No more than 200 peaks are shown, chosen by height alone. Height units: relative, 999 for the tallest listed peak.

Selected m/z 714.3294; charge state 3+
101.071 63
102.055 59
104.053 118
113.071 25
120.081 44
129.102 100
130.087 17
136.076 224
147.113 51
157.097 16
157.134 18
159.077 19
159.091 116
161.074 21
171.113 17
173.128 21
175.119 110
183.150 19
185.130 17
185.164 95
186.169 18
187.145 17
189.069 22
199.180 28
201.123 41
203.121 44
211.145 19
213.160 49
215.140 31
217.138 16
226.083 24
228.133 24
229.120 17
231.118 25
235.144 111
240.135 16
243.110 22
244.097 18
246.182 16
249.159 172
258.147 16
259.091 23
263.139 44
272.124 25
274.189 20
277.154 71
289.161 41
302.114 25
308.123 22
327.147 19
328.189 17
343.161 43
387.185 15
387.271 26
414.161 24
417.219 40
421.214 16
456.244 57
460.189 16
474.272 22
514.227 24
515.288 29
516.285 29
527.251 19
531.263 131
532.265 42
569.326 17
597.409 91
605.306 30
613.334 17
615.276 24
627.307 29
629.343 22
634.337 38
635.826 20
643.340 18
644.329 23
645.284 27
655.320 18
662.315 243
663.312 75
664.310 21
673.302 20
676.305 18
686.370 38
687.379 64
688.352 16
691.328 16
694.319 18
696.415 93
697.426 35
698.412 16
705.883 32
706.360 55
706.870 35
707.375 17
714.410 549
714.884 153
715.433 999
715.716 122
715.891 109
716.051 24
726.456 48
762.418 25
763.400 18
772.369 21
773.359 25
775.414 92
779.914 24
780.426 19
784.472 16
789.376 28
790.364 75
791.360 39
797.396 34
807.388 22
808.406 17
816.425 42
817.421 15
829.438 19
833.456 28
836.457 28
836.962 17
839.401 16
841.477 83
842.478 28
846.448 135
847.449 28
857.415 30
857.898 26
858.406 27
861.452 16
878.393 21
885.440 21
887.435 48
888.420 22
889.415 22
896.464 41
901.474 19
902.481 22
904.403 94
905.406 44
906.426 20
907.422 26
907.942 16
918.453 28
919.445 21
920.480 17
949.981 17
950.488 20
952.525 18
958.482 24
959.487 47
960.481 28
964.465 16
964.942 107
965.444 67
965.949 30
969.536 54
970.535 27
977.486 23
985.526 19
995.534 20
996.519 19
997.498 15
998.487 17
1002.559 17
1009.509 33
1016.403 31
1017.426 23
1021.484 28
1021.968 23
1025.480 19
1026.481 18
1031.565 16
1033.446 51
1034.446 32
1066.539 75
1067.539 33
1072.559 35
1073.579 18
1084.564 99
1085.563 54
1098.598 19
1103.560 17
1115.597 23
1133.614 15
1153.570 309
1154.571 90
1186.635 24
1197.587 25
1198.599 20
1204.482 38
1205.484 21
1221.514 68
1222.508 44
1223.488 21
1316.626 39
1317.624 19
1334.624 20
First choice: VYNDTTLLGMENQMNQNR (99%)
Elemental formula: C87H141N27O32S2
Theoretical neutral mass: 2139.9677 Da
Precursor error: -0.6 ppm
Share of listed intensity explained: 17%
Cleavages seen: 11 of 17
Precursor neutral mass: 2139.966 Da
Fragment annotation:
175.119: y1
289.161: y2
417.219: y3
531.263: y4
790.364: y6
904.403: y7
1033.446: y8
1221.514: y10
263.139: b2
807.388: b7
920.480: b8
977.486: b9
1204.482: y10-NH3
789.376: b7-H2O
959.487: b9-H2O
235.144: a2
101.071: imm. Q
102.055: imm. E
104.053: imm. M
136.076: imm. Y
532.265: y4 13C
791.360: y6 13C
905.406: y7 13C
1034.446: y8 13C
1205.484: y10-NH3 13C
1222.508: y10 13C

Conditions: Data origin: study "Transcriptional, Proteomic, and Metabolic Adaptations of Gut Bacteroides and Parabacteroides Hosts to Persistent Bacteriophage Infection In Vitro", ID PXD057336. Cleavage enzyme: trypsin. Fragmentation was carried out by HCD, with Orbitrap Exploris 480 as the instrument.